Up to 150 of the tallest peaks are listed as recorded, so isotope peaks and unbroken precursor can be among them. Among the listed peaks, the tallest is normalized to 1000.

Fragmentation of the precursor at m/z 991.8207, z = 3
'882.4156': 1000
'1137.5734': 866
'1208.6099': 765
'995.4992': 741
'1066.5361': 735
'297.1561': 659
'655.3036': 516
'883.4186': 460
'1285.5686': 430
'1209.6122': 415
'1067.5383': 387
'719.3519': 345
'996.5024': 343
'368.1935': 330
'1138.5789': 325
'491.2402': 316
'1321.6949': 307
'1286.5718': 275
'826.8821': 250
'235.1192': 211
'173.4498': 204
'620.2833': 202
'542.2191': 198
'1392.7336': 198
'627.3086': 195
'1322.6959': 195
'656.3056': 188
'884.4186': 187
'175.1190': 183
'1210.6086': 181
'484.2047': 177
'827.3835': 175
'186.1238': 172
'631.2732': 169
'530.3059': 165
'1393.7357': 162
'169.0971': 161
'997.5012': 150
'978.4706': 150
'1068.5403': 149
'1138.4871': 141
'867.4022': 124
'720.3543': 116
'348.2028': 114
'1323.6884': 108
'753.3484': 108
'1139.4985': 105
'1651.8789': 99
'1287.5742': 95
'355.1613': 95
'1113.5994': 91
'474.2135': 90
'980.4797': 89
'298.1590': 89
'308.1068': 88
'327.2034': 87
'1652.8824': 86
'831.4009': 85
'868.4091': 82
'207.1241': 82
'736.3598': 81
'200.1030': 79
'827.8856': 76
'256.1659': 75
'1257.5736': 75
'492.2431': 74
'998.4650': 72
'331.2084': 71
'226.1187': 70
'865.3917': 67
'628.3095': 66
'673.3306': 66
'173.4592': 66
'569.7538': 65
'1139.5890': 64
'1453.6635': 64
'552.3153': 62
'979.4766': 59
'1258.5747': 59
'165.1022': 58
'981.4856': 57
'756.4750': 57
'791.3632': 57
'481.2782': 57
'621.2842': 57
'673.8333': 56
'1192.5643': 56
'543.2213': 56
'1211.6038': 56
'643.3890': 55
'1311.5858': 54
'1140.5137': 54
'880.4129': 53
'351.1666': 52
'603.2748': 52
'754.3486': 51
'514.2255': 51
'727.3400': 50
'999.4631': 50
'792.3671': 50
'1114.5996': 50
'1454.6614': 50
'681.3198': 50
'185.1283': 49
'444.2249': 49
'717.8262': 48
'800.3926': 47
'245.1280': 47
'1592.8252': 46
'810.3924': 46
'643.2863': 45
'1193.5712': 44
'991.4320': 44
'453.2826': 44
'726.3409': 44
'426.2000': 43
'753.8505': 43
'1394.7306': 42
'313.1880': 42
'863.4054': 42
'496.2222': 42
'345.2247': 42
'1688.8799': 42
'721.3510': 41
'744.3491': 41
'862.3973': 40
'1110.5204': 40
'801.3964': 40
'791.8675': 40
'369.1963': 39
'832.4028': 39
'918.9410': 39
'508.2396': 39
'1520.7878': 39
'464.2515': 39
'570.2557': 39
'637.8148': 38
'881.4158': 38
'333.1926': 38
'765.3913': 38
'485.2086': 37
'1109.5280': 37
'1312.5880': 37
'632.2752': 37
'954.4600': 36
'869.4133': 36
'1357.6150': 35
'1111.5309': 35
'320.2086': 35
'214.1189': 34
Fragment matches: 175.12 y1+ | 331.21 y3+ | 491.24 y4+ | 620.28 y5+ | 719.35 y6+ | 882.42 y7+ | 995.50 y8+ | 1066.54 y9+ | 1137.57 y10+ | 1208.61 y11+ | 1321.69 y12+ | 1392.73 y13+ | 1520.79 y14+ | 1688.88 y16+ | 308.11 b2+ | 542.22 b4+ | 655.30 b5+ | 880.41 b7+ | 569.75 b9++ | 1285.57 b10+ | 643.29 b10++ | 1453.66 b12+ | 727.34 b12++ | 791.36 b13++ | 826.88 b14++ | 918.94 b16++ | 954.46 b17++ | 474.21 y4-NH3+ | 865.39 y7-NH3+ | 978.47 y8-NH3+ | 862.40 b7-H2O+ | 496.22 b8-H2O++ | 514.23 a4+ | 627.31 a5+ | 1257.57 a10+ | 169.10 internal PA | 185.13 internal AL | 200.10 internal AQ | 207.12 internal PH-CO | 214.12 internal AAA | 226.12 internal PQ | 235.12 internal PH | 245.13 internal FP | 256.17 internal ALA | 297.16 internal PAQ | 313.19 internal QAL | 327.20 internal ALAA | 348.20 internal PHI | 355.16 internal PQE | 368.19 internal PAQA | 444.22 internal FPAQ | 481.28 internal PAQAL | 484.20 internal PQEE | 552.32 internal PAQALA | 631.27 internal PQEEF | 298.16 internal PAQ M+1 | 369.20 internal PAQA M+1 | 485.21 internal PQEE M+1 | 492.24 y4+ M+1 | 543.22 b4+ M+1 | 570.26 b9++ M+1 | 621.28 y5+ M+1 | 628.31 a5+ M+1 | 632.28 internal PQEEF M+1 | 656.31 b5+ M+1 | 720.35 y6+ M+1 | 721.35 y6+ M+2 | 791.87 b13++ M+1 | 792.37 b13++ M+2 | 827.38 b14++ M+1 | 827.89 b14++ M+2 | 863.41 b7-H2O+ M+1 | 881.42 b7+ M+1 | 883.42 y7+ M+1 | 884.42 y7+ M+2 | 979.48 y8-NH3+ M+1 | 996.50 y8+ M+1 | 997.50 y8+ M+2 | 1067.54 y9+ M+1 | 1068.54 y9+ M+2 | 1138.58 y10+ M+1 | 1139.59 y10+ M+2 | 1209.61 y11+ M+1 | 1210.61 y11+ M+2 | 1211.60 y11+ M+3 | 1258.57 a10+ M+1 | 1286.57 b10+ M+1 | 1287.57 b10+ M+2 | 1322.70 y12+ M+1 | 1323.69 y12+ M+2 | 1393.74 y13+ M+1 | 1394.73 y13+ M+2 | 1454.66 b12+ M+1
Rank 1: FC(cam)PHIPQEEFPAQALAAAIYVEC(cam)GVR
Confidence: 0.99
Other contenders: none
Modified residues: carbamidomethylation on C2 and carbamidomethylation on C23
Chemical formula: C134H201N35O38S2
Explained intensity: 82%
Source protein: Tyrosine phenol-lyase (tpl, Q8RHM6)
Protein positions: 355-380
Protein's organism: Fusobacterium nucleatum
Measured neutral mass: 2972.440 Da
Probable co-eluting peptide: HQEIIDMIETLPAEQLNNELIGQLGR, charge 3, m/z 992.18; its peaks: 345.22 y3+ | 530.31 y5+ | 643.39 y6+ | 736.36 b6+ | 756.48 y7+ | 867.40 b7+ | 1109.53 b9+ | 1113.60 y10+ | 1651.88 y15+

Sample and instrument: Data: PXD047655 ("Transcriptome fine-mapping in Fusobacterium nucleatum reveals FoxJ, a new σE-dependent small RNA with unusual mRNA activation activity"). The biological source of the sample is Fusobacterium nucleatum subsp. nucleatum ATCC 23726. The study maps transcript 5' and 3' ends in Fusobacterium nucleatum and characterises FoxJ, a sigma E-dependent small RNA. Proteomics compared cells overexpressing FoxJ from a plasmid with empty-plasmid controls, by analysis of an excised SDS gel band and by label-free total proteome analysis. Experimental condition: strain: ATCC 23726; material: cells; genome: NZ_CP028109.1. Proteolytic enzyme: trypsin. Fragmentation: HCD; instrument: Orbitrap Fusion.